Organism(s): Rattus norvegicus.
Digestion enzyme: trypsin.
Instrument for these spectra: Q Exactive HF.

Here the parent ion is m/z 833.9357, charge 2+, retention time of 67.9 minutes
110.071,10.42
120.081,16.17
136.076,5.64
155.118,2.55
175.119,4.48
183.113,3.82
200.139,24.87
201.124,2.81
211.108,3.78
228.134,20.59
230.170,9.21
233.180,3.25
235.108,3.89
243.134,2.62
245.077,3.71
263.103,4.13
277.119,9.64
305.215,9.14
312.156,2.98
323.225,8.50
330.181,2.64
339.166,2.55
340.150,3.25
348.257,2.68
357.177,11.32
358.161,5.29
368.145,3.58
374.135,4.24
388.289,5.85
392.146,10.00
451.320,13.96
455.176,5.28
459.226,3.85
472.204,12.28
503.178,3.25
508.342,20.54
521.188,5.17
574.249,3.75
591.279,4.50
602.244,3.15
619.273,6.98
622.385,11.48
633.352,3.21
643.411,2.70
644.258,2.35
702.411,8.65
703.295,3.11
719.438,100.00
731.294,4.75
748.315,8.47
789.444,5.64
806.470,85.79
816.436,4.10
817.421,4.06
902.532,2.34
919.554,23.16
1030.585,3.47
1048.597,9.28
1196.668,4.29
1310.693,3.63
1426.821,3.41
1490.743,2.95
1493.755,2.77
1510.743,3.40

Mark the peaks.
y4+ 719.44
y5+ 806.47
a2+ 200.14
y6+ 919.55
b2+ 228.13
y2+ 508.34
imm F 120.08
y1+ 451.32
b4+ 472.20
y3+ 622.39
b3+ 357.18
internal-EDF 392.15
internal-FE 277.12
y7+ 1048.60
whole tag 305.22
y4-NH3+ 702.41
b6+ 748.32
b5+ 619.27
y5-NH3+ 789.44
internal-LED 358.16
b4-NH3+ 455.18
internal-EDFE 521.19
b6-NH3+ 731.29
a5+ 591.28
internal-EDF-H2O 374.14
internal-DF 263.10
internal-DF-CO 235.11
internal-IS-H2O 183.11
b2-NH3+ 211.11
internal-ED 245.08
y9+ 1310.69
y7-H2O+ 1030.59
b3-NH3+ 340.15
b5-NH3+ 602.24
internal-IS 201.12
internal-LE 243.13
b3-H2O+ 339.17
y6-NH3+ 902.53

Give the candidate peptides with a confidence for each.
NLEDFEISPNGK[TMTpro] (99%)

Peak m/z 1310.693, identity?
The peak at m/z 1310.693 belongs to y9+, i.e. the last 9 residues (DFEISPNGK), charge 1+.